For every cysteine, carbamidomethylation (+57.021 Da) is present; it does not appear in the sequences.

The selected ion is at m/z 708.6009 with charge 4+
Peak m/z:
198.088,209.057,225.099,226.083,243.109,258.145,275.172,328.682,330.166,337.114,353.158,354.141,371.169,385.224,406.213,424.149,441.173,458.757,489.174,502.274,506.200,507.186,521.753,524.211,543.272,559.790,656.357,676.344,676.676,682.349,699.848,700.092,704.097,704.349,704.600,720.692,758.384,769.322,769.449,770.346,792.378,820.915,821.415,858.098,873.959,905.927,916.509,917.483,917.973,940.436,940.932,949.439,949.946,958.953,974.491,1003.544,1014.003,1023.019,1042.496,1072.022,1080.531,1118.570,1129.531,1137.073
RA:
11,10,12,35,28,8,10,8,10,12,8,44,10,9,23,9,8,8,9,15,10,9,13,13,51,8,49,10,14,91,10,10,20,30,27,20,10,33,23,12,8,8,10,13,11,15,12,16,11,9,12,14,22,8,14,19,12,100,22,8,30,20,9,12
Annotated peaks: 275.172 y2 +QK, 406.213 y3 +M, 543.272 y4 +H, 656.357 y5 +I, 328.682 y5(2+), 385.224 y6(2+) +L, 916.509 y7 +F, 458.757 y7(2+), 1003.544 y8 +S, 502.274 y8(2+), 1118.570 y9 +D, 559.790 y9(2+), 873.959 y14(2+), 974.491 y16(2+) +NS, 1023.019 y17(2+) +P, 682.349 y17(3+), 1080.531 y18(2+) +D, 720.692 y18(3+), 1137.073 y19(2+) +L, 758.384 y19(3+), 243.109 b2 +QN, 371.169 b3 +Q, 258.145 y2-17, 1072.022 y18-17(2+), 225.099 b2-18, 226.083 b2-17, 353.158 b3-18, 354.141 b3-17, 441.173 b4-17, 905.927 b16-18(2+), 949.439 b17-18(2+), 704.097 prec-18(4+), 704.349 prec-17(4+), 330.166 internal TLD, 704.600 prec-17(4+) iso1, 949.946 b17-18(2+) iso1
Likeliest peptide: QNQSTLDPNSPRDFIDSFLIHMQK (near certain)
Calculated mass: 2830.3708 Da
Error: +1.3 ppm
Intensity explained: 70%
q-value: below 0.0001
Protein match: Cytochrome P450 2A12 (Cyp2a12, P56593)
Position in protein: 253-276
Measured neutral mass: 2830.374 Da
Order not shown by the fragments: Q1-N2, S4-T5, N9-S10, P11-I15, Q23-K24

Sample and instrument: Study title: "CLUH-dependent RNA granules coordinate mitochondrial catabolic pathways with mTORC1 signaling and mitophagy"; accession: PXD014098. Biological source: Mus musculus. The sample: material: primary hepatocytes; genotype: liver-specific Cluh knockout. Protease used: trypsin. Fragmentation was carried out by HCD, with Q Exactive as the instrument.